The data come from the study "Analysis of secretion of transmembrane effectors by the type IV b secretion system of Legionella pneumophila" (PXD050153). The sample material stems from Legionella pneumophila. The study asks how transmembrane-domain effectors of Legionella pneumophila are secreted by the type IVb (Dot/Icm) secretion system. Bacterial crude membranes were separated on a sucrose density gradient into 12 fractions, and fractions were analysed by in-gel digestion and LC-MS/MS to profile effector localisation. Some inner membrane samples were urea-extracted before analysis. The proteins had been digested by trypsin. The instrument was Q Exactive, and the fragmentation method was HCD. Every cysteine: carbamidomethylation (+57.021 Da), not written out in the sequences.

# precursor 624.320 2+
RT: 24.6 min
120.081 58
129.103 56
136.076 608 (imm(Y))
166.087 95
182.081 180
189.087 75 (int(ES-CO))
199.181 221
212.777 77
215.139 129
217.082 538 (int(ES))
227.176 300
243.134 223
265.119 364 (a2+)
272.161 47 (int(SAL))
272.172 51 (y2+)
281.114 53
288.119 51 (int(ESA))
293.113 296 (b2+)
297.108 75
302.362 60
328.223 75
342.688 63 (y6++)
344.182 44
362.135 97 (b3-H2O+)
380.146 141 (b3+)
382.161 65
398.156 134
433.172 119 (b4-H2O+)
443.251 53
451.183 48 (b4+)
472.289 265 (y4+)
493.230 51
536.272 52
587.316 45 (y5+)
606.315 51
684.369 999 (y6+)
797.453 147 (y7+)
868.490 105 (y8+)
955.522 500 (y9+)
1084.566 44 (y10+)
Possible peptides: {"YESALPDVTPR": "99%"}
Monoisotopic mass: 1246.6194 Da | Share of listed intensity explained: 69% | Bonds covered: 8 of 10 | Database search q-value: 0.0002 | Source protein: Outer membrane beta-barrel protein (JBJ86_02020, A0AAN5PDM5) | Protein's organism: Legionella pneumophila | Neutral mass: 1246.625 Da | Order not fixed by the main ion series: V8-T9, P10-R11